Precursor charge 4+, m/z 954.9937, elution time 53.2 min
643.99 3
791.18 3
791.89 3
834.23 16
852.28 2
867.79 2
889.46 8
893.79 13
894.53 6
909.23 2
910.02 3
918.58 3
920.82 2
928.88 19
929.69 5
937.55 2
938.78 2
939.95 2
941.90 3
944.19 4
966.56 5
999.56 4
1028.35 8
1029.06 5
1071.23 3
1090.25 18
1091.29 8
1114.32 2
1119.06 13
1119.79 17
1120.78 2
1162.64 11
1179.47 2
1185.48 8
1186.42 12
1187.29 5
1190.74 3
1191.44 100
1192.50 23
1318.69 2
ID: FVSESGQSVIGQVKPDNSAALTTVDTPHHISAPDALK
How sure: high, 90%
Lower-ranked matches: nothing close
PTMs: none | Error: +3.3 ppm | Explained intensity: 23% | Bonds covered: 7 of 36 | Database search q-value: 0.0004 | Order not shown by the fragments: F1-S5, G6-I10, G11-V13, P15-A19, A20-D25, P27-K37
Marked peaks: 643.99 is y12^2+, 834.23 is y24^3+, 928.88 is y27^3+, 944.19 is y18^2+, 1090.25 is y32^3+, 1185.48 is y11, 1186.42 is y23^2+, 1318.69 is b13

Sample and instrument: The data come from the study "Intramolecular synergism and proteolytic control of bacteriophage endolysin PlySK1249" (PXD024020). The study's record names Streptococcus agalactiae FSL S3-026 and Streptococcus dysgalactiae subsp. equisimilis SK1249. The protease used was trypsin. Fragment tolerance: 0.5 m/z.